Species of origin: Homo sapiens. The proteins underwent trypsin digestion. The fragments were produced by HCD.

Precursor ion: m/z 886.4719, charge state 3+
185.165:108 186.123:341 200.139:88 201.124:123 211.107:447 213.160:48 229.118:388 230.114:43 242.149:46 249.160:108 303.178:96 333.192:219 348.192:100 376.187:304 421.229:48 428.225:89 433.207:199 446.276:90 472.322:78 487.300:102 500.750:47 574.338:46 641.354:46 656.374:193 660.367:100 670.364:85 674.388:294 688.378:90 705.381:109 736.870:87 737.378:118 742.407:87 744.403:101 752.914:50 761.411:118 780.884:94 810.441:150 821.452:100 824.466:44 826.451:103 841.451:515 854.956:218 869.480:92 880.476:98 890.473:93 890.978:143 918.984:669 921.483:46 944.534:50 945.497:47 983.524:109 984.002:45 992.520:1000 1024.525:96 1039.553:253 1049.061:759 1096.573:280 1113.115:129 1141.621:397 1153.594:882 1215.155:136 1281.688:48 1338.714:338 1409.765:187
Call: (+42.01)-SVFGKLFGAGGGKAGKGGPTPQEAIQR
Conf.: very high, 99%
Mods: acetylation on the N-terminus
Elemental formula: C118H189N35O35
Protein: Charged multivesicular body protein 4b (CHMP4B, Q9H444)
Location: 2-28
Taxon: Homo sapiens
Neutral mass: 2656.394 Da
Order not shown by the fragments: S1-V2, G11-K13, P19-T20, Q22-E23, A24-I25, Q26-R27
Peaks accounted for:
992.520: y21^2
1153.594: y11
1049.061: y22^2
918.984: y20^2
841.451: y7
211.107: b2-18
1141.621: y24^2
229.118: b2
186.123: internal GK
1338.714: y13
376.187: b3
674.388: b6
1096.573: y10
1039.553: y9
333.192: internal FGK
854.956: y18^2
433.207: b4
656.374: b6-18
1409.765: y14
810.441: y25^3
890.978: y19^2 iso1
1215.155: y25^2
1113.115: y23^2
201.124: a2
761.411: y24^3
705.381: y14^2
983.524: y21-18^2
826.451: y17^2
487.300: y4
744.403: y6
821.452: b7
348.192: a3
660.367: b14^2
880.476: prec-18^3
303.178: y2
890.473: y19^2
446.276: internal FGKL
200.139: internal KA
752.914: b16^2
421.229: y7^2
1281.688: y12
242.149: internal IQ
641.354: y12^2
984.002: y21-17^2